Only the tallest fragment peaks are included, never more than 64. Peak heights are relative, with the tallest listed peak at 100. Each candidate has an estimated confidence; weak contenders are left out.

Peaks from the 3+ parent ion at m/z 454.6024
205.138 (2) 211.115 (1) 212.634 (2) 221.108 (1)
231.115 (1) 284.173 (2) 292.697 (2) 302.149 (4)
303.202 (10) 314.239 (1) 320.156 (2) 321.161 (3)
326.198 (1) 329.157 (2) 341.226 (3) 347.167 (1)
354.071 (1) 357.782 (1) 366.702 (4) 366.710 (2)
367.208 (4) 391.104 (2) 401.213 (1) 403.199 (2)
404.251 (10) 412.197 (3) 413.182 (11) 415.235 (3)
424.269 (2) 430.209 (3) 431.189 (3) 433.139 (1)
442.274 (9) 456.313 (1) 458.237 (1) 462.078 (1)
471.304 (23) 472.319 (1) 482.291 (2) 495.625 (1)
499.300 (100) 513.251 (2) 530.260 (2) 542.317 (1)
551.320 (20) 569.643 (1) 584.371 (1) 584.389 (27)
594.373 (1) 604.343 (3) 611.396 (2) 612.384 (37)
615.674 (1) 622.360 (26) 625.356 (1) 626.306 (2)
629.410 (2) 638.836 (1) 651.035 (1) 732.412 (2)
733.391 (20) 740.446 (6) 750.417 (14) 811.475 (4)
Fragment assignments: 211.115 -> b2-NH3, 212.634 -> b4-H2O++, 303.202 -> y3, 341.226 -> b3, 366.702 -> y7-H2O++, 404.251 -> y4, 424.269 -> b4-H2O, 442.274 -> b4, 471.304 -> a5, 499.300 -> b5, 551.320 -> y5, 584.389 -> a6, 594.373 -> b6-H2O, 604.343 -> y6-H2O, 612.384 -> b6, 622.360 -> y6, 732.412 -> y7-H2O, 733.391 -> y7-NH3, 740.446 -> b7, 750.417 -> y7, 811.475 -> b8
Best hit: RAITGIQAFTVGK
Certainty: 99%
Other possibilities: none in contention
Modified residues: none
Molecular formula: C61H104N18O17
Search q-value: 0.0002
Protein match: Glutaryl-CoA dehydrogenase, mitochondrial (Gcdh, Q60759)
Protein positions: 426-438
Protein's organism: Mus musculus
Order not fixed by the main ion series: R1-I3, V11-K13

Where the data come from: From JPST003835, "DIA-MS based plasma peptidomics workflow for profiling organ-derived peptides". The biological source of the sample is Mus musculus. Sample conditions: material: kidney; extract: endogenous peptide extract. Proteolytic digestion was not part of the sample preparation. Instrument: timsTOF HT.